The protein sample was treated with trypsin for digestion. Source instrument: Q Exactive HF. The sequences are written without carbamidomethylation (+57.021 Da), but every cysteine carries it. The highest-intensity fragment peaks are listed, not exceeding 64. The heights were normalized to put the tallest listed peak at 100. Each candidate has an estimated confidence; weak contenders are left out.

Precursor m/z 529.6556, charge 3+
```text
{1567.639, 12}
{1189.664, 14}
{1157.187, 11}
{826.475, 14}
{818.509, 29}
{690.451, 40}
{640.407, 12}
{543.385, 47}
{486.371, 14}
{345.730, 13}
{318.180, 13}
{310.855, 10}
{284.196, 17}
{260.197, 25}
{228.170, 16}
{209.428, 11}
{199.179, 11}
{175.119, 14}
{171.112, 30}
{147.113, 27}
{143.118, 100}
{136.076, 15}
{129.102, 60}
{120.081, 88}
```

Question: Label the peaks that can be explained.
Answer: 147.11: y1, 260.20: y2, 486.37: y4, 543.39: y5, 690.45: y6, 345.73: y6++, 818.51: y8, 1189.66: y11, 171.11: b2, 640.41: b6, 826.48: b8, 129.10: y1-H2O, 143.12: a2, 228.17: int VK, 284.20: int GLL, 318.18: int FGL, 120.08: imm(F)

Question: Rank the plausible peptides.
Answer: {"AVVKELEGAFGLLIK": 0.99}

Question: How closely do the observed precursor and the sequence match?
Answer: We calculate m/z 529.6554, so the error is +0.4 ppm.

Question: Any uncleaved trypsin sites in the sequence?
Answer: Yes; the enzyme missed 1, after K4.

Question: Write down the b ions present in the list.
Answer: b2, b6 and b8.

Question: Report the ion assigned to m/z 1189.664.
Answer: The peak at m/z 1189.664 comes from y11, that is, the last 11 residues (ELEGAFGLLIK), charge 1+.